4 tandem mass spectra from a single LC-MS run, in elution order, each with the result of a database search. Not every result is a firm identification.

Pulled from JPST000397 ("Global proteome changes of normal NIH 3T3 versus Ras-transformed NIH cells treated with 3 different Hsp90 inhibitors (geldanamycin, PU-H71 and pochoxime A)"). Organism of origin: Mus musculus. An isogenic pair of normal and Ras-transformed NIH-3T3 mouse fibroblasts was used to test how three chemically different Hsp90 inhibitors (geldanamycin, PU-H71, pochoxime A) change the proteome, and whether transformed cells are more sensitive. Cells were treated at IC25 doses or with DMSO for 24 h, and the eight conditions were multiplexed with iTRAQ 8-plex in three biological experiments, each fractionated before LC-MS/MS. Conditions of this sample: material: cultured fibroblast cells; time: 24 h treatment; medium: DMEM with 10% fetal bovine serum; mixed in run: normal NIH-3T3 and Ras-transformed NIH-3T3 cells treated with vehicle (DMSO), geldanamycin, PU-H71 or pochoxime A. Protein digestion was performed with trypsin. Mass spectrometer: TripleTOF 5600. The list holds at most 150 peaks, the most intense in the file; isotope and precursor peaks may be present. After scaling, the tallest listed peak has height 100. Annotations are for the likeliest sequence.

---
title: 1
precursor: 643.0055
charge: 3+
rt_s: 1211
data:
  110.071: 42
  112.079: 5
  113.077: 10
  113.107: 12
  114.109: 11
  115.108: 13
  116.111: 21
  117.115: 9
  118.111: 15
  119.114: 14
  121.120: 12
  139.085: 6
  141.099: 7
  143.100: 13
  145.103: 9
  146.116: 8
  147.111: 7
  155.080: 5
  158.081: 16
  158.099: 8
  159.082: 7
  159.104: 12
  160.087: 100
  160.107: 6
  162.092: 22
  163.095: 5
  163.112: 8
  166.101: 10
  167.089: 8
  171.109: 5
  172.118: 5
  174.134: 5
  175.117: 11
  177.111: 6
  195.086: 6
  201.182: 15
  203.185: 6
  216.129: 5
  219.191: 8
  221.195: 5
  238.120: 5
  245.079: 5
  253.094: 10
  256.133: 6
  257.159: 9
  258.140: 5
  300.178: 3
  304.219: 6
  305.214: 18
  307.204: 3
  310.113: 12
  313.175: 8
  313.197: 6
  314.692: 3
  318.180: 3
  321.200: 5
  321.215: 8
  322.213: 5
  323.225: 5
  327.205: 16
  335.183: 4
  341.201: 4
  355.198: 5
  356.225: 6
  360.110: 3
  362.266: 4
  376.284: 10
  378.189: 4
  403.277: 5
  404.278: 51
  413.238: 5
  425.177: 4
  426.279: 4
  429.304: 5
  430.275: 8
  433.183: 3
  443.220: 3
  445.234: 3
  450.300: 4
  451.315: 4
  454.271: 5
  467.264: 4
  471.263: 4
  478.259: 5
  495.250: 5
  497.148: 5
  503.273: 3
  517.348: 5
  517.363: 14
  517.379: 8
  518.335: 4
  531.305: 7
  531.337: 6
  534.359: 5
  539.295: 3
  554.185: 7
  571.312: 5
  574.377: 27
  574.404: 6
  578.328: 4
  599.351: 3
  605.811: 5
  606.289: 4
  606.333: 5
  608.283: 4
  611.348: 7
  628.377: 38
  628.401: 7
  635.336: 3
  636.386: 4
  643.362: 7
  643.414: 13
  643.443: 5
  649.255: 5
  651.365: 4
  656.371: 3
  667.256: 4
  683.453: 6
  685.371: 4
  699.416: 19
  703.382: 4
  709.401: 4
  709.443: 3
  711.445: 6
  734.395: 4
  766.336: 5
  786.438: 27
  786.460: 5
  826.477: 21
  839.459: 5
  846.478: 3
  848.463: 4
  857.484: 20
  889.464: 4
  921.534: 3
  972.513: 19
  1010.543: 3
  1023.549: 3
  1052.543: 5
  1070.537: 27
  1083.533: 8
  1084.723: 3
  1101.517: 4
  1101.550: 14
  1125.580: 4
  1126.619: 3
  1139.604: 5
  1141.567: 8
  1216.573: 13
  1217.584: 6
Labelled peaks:
y1	175.117
y4	430.275
y6	628.377
y6(2+)	314.692
y7	699.416
y8	786.438
y9	857.484
y10	972.513
y11	1101.550
y12	1216.573
b1	404.278
b2	517.363
b3	574.377
b4	711.445
b4(2+)	356.225
b5	826.477
b6(2+)	478.259
b7	1070.537
b8	1141.567
y2-NH3	257.159
y6-NH3	611.348
y7-H2O(2+)	341.201
y9-H2O	839.459
y11-H2O	1083.533
b7-H2O	1052.543
b9-H2O(2+)	605.811
a1	376.284
a4	683.453
int(GH)	195.086
int(HD)	253.094
int(GHD)	310.113
int(PTGV)	355.198
immonium H	110.071
tag ion	305.214
reporter	113.107
reporter	114.109
reporter	115.108
reporter	116.111
reporter	117.115
reporter	118.111
reporter	119.114
reporter	121.120
y12 iso1	1217.584
Call: [iTRAQ8plex]-VIGHDEDASAPTGVVR, probability 99%
Residues whose order the peaks leave open: P11-T12, G13-V15

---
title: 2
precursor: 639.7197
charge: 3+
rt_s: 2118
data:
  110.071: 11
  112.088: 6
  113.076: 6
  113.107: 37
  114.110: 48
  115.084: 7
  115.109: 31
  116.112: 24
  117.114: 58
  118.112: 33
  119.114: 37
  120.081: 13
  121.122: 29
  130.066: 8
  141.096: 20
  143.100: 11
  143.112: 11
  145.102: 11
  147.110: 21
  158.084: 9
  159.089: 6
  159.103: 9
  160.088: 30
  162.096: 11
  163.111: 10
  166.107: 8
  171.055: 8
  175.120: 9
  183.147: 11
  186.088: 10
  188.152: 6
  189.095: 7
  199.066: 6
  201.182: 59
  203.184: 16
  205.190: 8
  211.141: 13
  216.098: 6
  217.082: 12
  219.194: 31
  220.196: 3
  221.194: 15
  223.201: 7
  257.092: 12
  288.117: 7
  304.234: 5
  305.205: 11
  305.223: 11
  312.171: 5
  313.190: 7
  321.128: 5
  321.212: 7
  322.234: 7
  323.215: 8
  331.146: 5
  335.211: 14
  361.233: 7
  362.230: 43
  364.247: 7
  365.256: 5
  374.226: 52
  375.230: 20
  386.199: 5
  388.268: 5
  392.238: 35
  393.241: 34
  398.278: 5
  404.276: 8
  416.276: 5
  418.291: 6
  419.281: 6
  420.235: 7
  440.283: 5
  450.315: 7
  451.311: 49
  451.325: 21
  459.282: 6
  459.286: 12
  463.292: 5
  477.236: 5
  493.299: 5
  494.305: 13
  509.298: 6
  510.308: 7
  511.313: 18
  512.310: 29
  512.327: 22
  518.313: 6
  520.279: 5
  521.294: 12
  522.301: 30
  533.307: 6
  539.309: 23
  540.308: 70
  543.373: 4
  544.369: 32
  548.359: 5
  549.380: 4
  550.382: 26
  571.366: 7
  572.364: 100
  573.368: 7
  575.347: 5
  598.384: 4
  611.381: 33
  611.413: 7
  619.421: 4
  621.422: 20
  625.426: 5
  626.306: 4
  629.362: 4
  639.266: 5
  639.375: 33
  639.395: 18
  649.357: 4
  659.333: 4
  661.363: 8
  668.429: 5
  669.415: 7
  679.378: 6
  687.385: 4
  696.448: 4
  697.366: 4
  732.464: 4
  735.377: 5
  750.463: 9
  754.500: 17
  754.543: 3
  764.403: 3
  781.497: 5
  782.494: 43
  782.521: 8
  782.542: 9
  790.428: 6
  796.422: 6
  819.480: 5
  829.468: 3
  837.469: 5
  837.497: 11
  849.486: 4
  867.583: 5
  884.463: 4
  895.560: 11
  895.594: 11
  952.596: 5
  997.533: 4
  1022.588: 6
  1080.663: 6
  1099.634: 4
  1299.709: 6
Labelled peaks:
y1	451.325
y2	550.382
y3	621.422
y4	750.463
y5	837.497
y7	1022.588
b1	362.230
b2	459.286
b3	572.364
b4	669.415
b5	782.521
b6	895.594
b7	952.596
b8	1080.663
y4-H2O	732.464
y5-H2O	819.480
a3	544.369
int(SEA)	288.117
int(LGQS)	386.199
reporter	113.107
reporter	114.110
reporter	115.109
reporter	116.112
reporter	117.114
reporter	118.112
reporter	119.114
reporter	121.122
b3 iso1	573.368
Call: [iTRAQ8plex]-GPLPLLGQSEAVK[iTRAQ8plex], probability 99%
From protein: D-glutamate cyclase, mitochondrial (Dglucy, Q8BH86) | Residues whose order the peaks leave open: none

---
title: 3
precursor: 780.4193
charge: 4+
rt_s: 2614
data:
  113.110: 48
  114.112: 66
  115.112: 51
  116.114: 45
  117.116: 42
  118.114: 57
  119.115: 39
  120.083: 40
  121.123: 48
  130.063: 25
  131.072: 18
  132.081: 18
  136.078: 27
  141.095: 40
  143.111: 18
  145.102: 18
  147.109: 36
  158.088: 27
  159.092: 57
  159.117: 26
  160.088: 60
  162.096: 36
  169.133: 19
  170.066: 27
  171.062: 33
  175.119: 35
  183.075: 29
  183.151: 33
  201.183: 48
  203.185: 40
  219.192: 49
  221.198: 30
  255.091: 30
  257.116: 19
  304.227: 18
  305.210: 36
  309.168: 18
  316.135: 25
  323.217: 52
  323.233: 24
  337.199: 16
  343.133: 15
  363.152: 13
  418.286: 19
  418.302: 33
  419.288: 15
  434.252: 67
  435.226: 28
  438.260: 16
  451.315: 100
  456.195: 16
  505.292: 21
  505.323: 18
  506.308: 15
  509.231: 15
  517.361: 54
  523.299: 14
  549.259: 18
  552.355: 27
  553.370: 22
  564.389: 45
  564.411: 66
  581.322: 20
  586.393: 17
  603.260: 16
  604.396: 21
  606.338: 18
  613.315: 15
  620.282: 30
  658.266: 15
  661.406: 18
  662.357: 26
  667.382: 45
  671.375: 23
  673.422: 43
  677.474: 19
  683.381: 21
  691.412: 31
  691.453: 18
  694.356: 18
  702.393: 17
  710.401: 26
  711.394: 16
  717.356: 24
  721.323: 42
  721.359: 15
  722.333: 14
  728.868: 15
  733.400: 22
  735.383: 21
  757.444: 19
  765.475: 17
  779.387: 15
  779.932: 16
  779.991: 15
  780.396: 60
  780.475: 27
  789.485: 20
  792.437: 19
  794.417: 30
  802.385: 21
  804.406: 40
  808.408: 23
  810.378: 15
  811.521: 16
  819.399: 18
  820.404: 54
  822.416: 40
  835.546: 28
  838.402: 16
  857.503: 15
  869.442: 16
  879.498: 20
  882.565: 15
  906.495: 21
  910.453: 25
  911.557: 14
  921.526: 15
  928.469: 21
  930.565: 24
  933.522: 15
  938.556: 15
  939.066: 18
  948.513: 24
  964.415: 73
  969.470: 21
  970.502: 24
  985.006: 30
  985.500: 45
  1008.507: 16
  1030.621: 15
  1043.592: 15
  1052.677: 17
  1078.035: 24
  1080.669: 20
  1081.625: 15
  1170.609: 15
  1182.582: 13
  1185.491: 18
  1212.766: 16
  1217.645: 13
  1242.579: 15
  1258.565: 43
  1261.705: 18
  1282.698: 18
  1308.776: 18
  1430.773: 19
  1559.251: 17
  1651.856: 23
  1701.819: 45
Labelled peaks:
y1	451.315
y2	564.411
y3	677.474
y5	835.546
y5(2+)	418.286
b1	434.252
b3	662.357
b4	733.400
b6	933.522
b11(2+)	728.868
b14	1701.819
b16(2+)	928.469
b17(2+)	985.006
b18(2+)	1078.035
b9-H2O	1170.609
a2	505.323
immonium W	159.092
tag ion	305.210
reporter	113.110
reporter	114.112
reporter	115.112
reporter	116.114
reporter	117.116
reporter	118.114
reporter	119.115
b17(2+) iso1	985.500
Call: [iTRAQ8plex]-EVEASITGPMHTGSPGLWEASILK[iTRAQ8plex], probability 90%
From protein: AHNAK nucleoprotein 2 (Ahnak2, A0A7N9VR94) | Residues whose order the peaks leave open: V2-E3, S5-I6, T7-H11, T12-S14, P15-G16, A20-S21

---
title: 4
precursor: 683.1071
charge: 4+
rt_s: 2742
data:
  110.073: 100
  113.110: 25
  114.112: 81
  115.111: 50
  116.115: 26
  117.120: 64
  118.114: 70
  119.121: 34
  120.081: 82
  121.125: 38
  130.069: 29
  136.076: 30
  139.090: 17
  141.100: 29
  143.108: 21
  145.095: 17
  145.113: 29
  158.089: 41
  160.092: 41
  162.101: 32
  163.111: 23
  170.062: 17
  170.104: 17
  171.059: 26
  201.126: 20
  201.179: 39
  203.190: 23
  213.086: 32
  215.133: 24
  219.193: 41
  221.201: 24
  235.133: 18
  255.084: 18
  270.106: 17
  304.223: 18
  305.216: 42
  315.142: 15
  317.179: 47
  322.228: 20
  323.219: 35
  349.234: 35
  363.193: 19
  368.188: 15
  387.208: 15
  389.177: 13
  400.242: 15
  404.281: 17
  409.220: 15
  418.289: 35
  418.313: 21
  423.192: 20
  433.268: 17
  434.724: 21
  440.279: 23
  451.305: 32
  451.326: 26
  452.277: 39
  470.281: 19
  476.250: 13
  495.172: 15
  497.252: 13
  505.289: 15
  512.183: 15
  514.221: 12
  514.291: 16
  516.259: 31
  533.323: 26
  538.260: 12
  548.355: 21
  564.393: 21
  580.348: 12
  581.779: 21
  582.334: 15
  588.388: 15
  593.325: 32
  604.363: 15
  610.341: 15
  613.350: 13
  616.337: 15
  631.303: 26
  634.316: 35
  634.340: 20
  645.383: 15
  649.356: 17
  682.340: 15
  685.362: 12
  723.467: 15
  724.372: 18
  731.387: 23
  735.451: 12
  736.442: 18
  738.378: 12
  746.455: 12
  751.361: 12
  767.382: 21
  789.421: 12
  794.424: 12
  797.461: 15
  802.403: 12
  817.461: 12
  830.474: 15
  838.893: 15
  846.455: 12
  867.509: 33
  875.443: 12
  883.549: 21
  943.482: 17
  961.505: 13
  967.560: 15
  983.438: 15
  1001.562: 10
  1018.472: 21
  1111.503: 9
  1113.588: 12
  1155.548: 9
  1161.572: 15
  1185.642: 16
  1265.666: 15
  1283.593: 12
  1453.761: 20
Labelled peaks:
y1	451.326
y2	564.393
y4	736.442
b2	505.289
b3	634.340
b4	731.387
b5(2+)	434.724
b6(2+)	516.259
b7(2+)	581.779
b8(2+)	631.303
immonium H	110.073
immonium Y	136.076
reporter	113.110
reporter	114.112
reporter	115.111
reporter	116.115
reporter	117.120
reporter	118.114
reporter	119.121
Call: [iTRAQ8plex]-EAEPHYMVLEYVDLGDLK[iTRAQ8plex], probability 80% or none of these, probability 20%